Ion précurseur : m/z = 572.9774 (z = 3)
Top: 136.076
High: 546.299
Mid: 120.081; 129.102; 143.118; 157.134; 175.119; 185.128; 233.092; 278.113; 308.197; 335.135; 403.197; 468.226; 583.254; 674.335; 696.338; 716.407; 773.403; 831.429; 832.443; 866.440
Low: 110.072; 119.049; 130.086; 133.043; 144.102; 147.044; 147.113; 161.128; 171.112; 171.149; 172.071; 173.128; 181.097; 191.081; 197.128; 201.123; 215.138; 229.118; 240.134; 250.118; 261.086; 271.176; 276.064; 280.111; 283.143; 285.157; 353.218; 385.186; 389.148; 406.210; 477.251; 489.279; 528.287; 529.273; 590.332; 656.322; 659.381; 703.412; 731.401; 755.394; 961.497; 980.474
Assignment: KTESIDVLDGLGSNIR
Confidence: high, 99%
Close rivals: -
Formula: C72H125N21O27
Theoretical neutral mass: 1715.9054 Da
Matched intensity: 27%
Cleavages seen: 8 of 15
Source protein: NADH-ubiquinone oxidoreductase 78 kDa subunit, mitochondrial (nuo78, P24918)
Measured neutral mass: 1715.910 Da
Identified fragments:
- y1, 175.119
- y4, 489.279
- y5, 546.299
- y6, 659.381
- y7, 716.407
- y8, 831.429
- b6, 674.335
- b7, 773.403
- y2-NH3, 271.176
- y5-H2O, 528.287
- y5-NH3, 529.273
- b6-H2O, 656.322
- b7-H2O, 755.394

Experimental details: The material is from Neurospora crassa. The proteins had been digested by trypsin. The data come from Q Exactive.